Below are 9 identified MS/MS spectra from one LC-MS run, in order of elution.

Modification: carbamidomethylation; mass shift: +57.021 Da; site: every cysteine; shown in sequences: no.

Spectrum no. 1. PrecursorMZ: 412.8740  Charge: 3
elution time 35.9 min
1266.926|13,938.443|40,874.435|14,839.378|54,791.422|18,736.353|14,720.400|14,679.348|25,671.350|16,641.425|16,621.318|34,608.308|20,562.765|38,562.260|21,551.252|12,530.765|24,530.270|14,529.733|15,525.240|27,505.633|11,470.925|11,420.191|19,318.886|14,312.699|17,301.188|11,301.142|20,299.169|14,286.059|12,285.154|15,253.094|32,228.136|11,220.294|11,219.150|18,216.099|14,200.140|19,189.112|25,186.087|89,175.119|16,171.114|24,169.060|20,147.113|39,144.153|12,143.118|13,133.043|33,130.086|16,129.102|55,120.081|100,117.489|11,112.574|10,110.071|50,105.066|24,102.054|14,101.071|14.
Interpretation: IGQVCADAM(+15.99)KK (confidence 0.99)
Mods: oxidation on M9; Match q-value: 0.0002
Peak annotations: 101.071 -> immonium Q | 129.102 -> y1-H2O | 130.086 -> y1-NH3 | 133.043 -> immonium C(cam) | 143.118 -> a2 | 147.113 -> y1 | 171.114 -> b2 | 285.154 -> GQV internal | 299.169 -> b3 | 420.191 -> y7++ | 525.240 -> y9-NH3++ | 530.270 -> y10-CH4SO++ | 562.260 -> y10++ | 608.308 -> y5 | 679.348 -> y6 | 839.378 -> y7 | 938.443 -> y8

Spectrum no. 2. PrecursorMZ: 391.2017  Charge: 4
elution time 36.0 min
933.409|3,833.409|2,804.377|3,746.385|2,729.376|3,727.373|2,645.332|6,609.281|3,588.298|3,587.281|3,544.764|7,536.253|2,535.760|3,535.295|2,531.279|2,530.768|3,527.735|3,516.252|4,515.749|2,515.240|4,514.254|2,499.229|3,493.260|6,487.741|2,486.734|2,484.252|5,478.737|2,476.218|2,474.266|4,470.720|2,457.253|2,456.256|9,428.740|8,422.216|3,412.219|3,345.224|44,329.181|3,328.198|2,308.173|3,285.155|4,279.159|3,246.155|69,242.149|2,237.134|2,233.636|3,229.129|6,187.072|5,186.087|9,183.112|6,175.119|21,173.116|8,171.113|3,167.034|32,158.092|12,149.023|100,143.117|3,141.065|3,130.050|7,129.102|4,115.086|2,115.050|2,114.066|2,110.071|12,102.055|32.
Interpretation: NAVHIGHSTGGGEVAR (confidence 0.99)
Mods: none; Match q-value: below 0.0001
Peak annotations: 102.055 -> immonium E | 110.071 -> immonium H | 115.050 -> GG internal | 143.117 -> AV-CO internal | 158.092 -> a2 | 171.113 -> AV internal | 173.116 -> y3++ | 175.119 -> y1 | 186.087 -> b2 | 187.072 -> GE internal | 229.129 -> y2-NH3 | 237.134 -> VH internal | 246.155 -> y2 | 285.155 -> b3 | 308.173 -> AVH internal | 328.198 -> y3-NH3 | 345.224 -> y3 | 422.216 -> b4 | 456.256 -> y4-H2O | 474.266 -> y4 | 478.737 -> b10-H2O++ | 487.741 -> b10++ | 514.254 -> y11++ | 516.252 -> b11++ | 535.295 -> b5 | 535.760 -> b12-H2O++ | 536.253 -> b12-NH3++ | 544.764 -> b12++ | 609.281 -> b13++ | 645.332 -> y7 | 729.376 -> b7 | 746.385 -> y8 | 833.409 -> y9

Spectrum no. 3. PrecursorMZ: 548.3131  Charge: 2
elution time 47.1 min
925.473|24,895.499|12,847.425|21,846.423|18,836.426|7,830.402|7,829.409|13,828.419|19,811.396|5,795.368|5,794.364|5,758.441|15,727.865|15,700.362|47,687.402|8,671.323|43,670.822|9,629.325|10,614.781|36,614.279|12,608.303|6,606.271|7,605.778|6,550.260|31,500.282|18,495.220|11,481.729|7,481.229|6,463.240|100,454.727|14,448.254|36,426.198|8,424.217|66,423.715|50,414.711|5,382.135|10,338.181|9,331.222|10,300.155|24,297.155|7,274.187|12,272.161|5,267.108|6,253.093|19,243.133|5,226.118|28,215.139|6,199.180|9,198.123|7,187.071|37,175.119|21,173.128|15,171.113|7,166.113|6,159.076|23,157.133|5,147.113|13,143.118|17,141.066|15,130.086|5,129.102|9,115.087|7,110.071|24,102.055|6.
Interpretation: TVHALQDAIK (confidence 0.90)
Mods: none; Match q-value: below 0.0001
Peak annotations: 110.071 -> immonium H | 129.102 -> y1-H2O | 130.086 -> y1-NH3 | 147.113 -> y1 | 173.128 -> a2 | 338.181 -> b3 | 448.254 -> y8++ | 687.402 -> y6 | 758.441 -> y7 | 836.426 -> b8 | 895.499 -> y8
Likely interfering peptide: AVPQAEPEVR [z=2] - 171.113 -> b2 | 175.119 -> y1 | 274.187 -> y2 | 500.282 -> y4 | 629.325 -> y5 | 700.362 -> y6 | 828.419 -> y7 | 925.473 -> y8

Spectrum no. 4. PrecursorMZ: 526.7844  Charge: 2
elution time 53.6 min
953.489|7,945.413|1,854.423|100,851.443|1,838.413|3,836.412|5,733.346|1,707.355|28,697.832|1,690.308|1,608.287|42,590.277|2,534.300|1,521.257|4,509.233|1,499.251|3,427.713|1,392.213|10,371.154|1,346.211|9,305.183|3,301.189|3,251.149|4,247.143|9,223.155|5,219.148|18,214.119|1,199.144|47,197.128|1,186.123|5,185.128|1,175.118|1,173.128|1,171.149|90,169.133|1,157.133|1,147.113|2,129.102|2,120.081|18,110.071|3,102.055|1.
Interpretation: VVFVSESGTK (confidence 0.99)
Mods: none; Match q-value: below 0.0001
Peak annotations: 102.055 -> immonium E | 120.081 -> immonium F | 129.102 -> y1-H2O | 147.113 -> y1 | 171.149 -> a2 | 199.144 -> b2 | 219.148 -> VF-CO internal | 247.143 -> VF internal | 305.183 -> y3 | 346.211 -> b3 | 392.213 -> y4 | 427.713 -> y8++ | 521.257 -> y5 | 590.277 -> y6-H2O | 608.287 -> y6 | 707.355 -> y7 | 836.412 -> y8-H2O | 854.423 -> y8 | 953.489 -> y9

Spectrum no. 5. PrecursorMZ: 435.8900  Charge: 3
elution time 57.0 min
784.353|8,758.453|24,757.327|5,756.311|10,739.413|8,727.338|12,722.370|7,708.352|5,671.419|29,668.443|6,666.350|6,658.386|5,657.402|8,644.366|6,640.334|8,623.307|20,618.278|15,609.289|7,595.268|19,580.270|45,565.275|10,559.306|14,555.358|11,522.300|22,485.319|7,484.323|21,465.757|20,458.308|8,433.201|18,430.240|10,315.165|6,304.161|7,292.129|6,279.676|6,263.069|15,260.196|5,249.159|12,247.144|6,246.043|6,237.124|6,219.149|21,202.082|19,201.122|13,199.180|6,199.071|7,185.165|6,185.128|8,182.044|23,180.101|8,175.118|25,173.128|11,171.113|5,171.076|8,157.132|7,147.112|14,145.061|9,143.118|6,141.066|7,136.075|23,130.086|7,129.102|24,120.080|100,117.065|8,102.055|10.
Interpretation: DM(+15.99)LAVSDNLRR (confidence 0.90)
Mods: oxidation on M2; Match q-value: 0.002
Peak annotations: 175.118 -> y1 | 199.071 -> b2-CH4SO | 263.069 -> b2 | 279.676 -> y4++ | 430.240 -> y7++ | 465.757 -> y8++ | 522.300 -> y9++
Likely interfering peptide: SGFFEER [z=2] - 145.061 -> b2 | 292.129 -> b3 | 304.161 -> y2 | 433.201 -> y3 | 580.270 -> y4 | 727.338 -> y5

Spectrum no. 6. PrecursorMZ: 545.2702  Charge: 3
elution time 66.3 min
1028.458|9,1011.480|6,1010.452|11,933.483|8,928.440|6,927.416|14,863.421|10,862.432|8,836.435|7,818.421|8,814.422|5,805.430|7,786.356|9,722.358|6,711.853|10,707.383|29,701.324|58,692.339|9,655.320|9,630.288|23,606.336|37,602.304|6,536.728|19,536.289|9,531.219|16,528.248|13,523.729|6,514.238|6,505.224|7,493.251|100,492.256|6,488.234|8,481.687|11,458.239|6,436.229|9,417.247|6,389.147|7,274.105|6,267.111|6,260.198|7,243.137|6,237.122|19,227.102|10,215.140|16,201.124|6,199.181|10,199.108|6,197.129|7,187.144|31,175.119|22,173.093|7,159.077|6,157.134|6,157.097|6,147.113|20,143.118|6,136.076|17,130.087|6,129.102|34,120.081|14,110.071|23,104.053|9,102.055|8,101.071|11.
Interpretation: TYEHVAPETIGNFR (confidence 0.99)
Mods: none; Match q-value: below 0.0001
Peak annotations: 102.055 -> immonium E | 110.071 -> immonium H | 120.081 -> immonium F | 136.076 -> immonium Y | 175.119 -> y1 | 187.144 -> TI-CO internal | 197.129 -> TI-H2O internal | 199.108 -> PE-CO internal | 215.140 -> TI internal | 227.102 -> PE internal | 237.122 -> a2 | 267.111 -> EH internal | 436.229 -> y3 | 458.239 -> y8-H2O++ | 493.251 -> y4 | 531.219 -> b4 | 606.336 -> y5 | 630.288 -> b5 | 701.324 -> b6 | 707.383 -> y6 | 818.421 -> y7-H2O | 836.435 -> y7 | 927.416 -> b8 | 933.483 -> y8 | 1010.452 -> b9-H2O | 1028.458 -> b9

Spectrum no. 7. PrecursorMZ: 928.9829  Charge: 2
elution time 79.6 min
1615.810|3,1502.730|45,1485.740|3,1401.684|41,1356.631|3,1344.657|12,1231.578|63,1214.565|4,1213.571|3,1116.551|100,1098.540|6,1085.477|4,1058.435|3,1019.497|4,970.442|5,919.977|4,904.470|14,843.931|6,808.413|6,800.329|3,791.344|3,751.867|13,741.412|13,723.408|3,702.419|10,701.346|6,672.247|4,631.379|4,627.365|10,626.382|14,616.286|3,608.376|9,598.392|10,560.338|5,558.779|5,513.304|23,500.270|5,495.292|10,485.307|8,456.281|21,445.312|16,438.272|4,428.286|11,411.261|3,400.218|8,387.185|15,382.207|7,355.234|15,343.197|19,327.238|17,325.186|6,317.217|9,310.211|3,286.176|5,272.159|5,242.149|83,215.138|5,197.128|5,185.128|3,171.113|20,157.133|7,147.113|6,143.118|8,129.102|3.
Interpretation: GLAITGIDPDSDAADKGIK (confidence 0.99)
Mods: none; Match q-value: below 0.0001
Peak annotations: 129.102 -> y1-H2O | 143.118 -> a2 | 147.113 -> y1 | 157.133 -> LA-CO internal | 171.113 -> b2 | 185.128 -> LA internal | 197.128 -> IT-H2O internal | 215.138 -> IT internal | 242.149 -> b3 | 272.159 -> ITG internal | 286.176 -> AIT internal | 317.217 -> y3 | 327.238 -> a4 | 343.197 -> AITG internal | 355.234 -> b4 | 387.185 -> TGID internal | 428.286 -> y4-NH3 | 438.272 -> b5-H2O | 445.312 -> y4 | 456.281 -> b5 | 485.307 -> a6 | 495.292 -> b6-H2O | 513.304 -> b6 | 558.779 -> y11++ | 560.338 -> y5 | 598.392 -> a7 | 608.376 -> b7-H2O | 616.286 -> y12++ | 626.382 -> b7 | 631.379 -> y6 | 701.346 -> y14++ | 702.419 -> y7 | 723.408 -> b8-H2O | 741.412 -> b8 | 751.867 -> y15++ | 808.413 -> y16++ | 843.931 -> y17++ | 904.470 -> y9 | 919.977 -> precursor-H2O++ | 1019.497 -> y10 | 1098.540 -> y11-H2O | 1116.551 -> y11 | 1213.571 -> y12-H2O | 1214.565 -> y12-H2O 13C | 1231.578 -> y12 | 1344.657 -> y13 | 1401.684 -> y14 | 1502.730 -> y15 | 1615.810 -> y16

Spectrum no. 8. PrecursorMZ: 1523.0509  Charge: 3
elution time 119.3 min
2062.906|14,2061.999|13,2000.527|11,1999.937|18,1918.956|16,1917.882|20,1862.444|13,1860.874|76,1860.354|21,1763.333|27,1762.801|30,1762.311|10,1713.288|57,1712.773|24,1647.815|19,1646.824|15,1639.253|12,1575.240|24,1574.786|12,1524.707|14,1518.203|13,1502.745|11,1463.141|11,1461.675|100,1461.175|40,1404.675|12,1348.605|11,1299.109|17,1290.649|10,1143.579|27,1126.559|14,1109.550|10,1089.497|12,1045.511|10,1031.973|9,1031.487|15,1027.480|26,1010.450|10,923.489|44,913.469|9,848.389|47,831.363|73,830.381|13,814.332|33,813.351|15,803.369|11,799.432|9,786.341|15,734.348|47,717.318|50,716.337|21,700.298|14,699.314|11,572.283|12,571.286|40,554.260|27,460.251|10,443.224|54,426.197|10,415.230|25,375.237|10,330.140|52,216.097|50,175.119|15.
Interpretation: TNNLQYNPVVFENLPEVNAAYDAGRCDVYTTDQSGLYSLR (confidence 0.90)
Mods: only the fixed ones; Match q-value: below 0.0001
Peak annotations: 175.119 -> y1 | 216.097 -> b2 | 330.140 -> b3 | 375.237 -> y3 | 415.230 -> a4 | 426.197 -> b4-NH3 | 443.224 -> b4 | 554.260 -> b5-NH3 | 571.286 -> b5 | 716.337 -> b6-H2O | 717.318 -> b6-NH3 | 734.348 -> b6 | 830.381 -> b7-H2O | 831.363 -> b7-NH3 | 848.389 -> b7 | 923.489 -> y8 | 1027.480 -> b9-NH3 | 1031.487 -> y18++ | 1126.559 -> b10-NH3 | 1143.579 -> b10 | 1290.649 -> b11 | 1461.175 -> y26++ | 1461.675 -> y26++ 13C | 1502.745 -> y13 | 1524.707 -> b27-NH3++ | 1639.253 -> y29++ | 1646.824 -> b14 | 1647.815 -> b14 13C | 1712.773 -> y30++ | 1713.288 -> y30++ 13C | 1762.311 -> y31++ | 1762.801 -> y31++ 13C

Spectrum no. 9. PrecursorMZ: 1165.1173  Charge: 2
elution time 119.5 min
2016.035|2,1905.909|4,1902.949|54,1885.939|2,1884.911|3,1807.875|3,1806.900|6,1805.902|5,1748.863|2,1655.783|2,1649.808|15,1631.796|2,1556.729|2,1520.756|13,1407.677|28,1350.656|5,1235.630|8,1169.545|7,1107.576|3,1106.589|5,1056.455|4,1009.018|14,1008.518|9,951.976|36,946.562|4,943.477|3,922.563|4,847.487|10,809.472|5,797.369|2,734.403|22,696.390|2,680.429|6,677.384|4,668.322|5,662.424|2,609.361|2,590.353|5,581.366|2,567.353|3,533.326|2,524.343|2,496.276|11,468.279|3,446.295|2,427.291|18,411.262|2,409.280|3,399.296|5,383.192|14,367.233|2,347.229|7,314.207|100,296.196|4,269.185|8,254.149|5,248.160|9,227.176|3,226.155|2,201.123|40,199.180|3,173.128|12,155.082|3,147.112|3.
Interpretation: SIILPGVEIGDECVIGSGSVVTK (confidence 0.99)
Mods: only the fixed ones; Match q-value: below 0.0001
Peak annotations: 147.112 -> y1 | 155.082 -> PG internal | 173.128 -> a2 | 199.180 -> II-CO internal | 201.123 -> b2 | 227.176 -> II internal | 248.160 -> y2 | 254.149 -> PGV internal | 296.196 -> b3-H2O | 314.207 -> b3 | 347.229 -> y3 | 367.233 -> LPGV internal | 383.192 -> PGVE internal | 399.296 -> a4 | 409.280 -> b4-H2O | 427.291 -> b4 | 446.295 -> y4 | 496.276 -> PGVEI internal | 524.343 -> b5 | 533.326 -> y5 | 581.366 -> b6 | 590.353 -> y6 | 662.424 -> b7-H2O | 677.384 -> y7 | 680.429 -> b7 | 734.403 -> y8 | 809.472 -> b8 | 847.487 -> y9 | 922.563 -> b9 | 946.562 -> y10 | 951.976 -> y19++ | 1008.518 -> y20++ | 1009.018 -> y20++ 13C | 1106.589 -> y11 | 1235.630 -> y12 | 1350.656 -> y13 | 1407.677 -> y14 | 1520.756 -> y15 | 1631.796 -> y16-H2O | 1649.808 -> y16 | 1748.863 -> y17 | 1805.902 -> y18 | 1806.900 -> y18 13C | 1885.939 -> y19-NH3 | 1902.949 -> y19 | 2016.035 -> y20

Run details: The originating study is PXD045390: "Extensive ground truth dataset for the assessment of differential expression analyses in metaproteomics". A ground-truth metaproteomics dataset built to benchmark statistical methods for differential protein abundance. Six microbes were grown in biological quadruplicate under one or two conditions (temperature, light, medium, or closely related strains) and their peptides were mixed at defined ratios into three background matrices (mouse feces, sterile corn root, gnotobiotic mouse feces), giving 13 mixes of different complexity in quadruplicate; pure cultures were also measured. Proteins were subjected to digestion with trypsin. Spectra were acquired by HCD fragmentation; the instrument was Orbitrap Exploris 480.